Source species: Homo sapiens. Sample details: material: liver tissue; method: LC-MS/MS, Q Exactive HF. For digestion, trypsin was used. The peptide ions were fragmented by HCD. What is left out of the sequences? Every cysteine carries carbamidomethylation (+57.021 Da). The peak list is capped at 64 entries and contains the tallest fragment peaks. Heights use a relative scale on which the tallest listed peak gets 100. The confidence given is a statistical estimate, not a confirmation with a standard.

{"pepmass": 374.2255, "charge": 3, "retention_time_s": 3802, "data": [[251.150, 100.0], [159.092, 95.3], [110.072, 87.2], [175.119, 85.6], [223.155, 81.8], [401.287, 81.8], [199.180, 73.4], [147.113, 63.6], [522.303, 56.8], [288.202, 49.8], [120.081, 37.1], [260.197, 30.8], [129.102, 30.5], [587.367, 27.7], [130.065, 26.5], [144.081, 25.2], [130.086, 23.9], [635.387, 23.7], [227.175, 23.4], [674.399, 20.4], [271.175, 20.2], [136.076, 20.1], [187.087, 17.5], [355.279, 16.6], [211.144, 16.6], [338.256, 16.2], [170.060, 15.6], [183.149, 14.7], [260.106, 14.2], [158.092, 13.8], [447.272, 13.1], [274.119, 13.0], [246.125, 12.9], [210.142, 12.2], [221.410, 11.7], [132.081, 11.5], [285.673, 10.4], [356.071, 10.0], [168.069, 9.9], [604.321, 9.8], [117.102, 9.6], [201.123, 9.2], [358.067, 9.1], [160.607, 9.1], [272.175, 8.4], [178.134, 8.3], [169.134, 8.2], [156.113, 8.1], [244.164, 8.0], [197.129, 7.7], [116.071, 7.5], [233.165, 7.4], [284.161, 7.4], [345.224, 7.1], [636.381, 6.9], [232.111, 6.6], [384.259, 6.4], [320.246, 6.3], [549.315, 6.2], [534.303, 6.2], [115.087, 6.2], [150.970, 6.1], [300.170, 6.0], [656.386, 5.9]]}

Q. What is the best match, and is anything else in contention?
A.
1. HIPVSWLIR (confident, 99%)

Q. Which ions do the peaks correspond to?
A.
| m/z | ion |
|---|---|
| 175.119 | y_1 |
| 288.202 | y_2 |
| 401.287 | y_3 |
| 587.367 | y_4 |
| 674.399 | y_5 |
| 251.150 | b_2 |
| 447.272 | b_4 |
| 534.303 | b_5 |
| 158.092 | y_1-NH3 |
| 271.175 | y_2-NH3 |
| 384.259 | y_3-NH3 |
| 285.673 | y_4-NH3++ |
| 656.386 | y_5-H2O |
| 223.155 | a_2 |
| 169.134 | internal PV-CO |
| 183.149 | internal IP-CO |
| 197.129 | internal PV |
| 199.180 | internal LI-CO |
| 211.144 | internal IP |
| 227.175 | internal LI |
| 246.125 | internal SW-CO |
| 272.175 | internal WL-CO |
| 274.119 | internal SW |
| 284.161 | internal PVS |
| 300.170 | internal WL |
| 110.072 | Imm-H |
| 159.092 | Imm-W |

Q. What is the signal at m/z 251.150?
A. The m/z 251.150 peak is b_2, meaning the first 2 residues (HI), charge 1+.

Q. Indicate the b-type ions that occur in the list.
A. b2, b4 and b5.

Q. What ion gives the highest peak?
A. m/z 251.150 is due to b_2, that is, the first 2 residues (HI), charge 1+.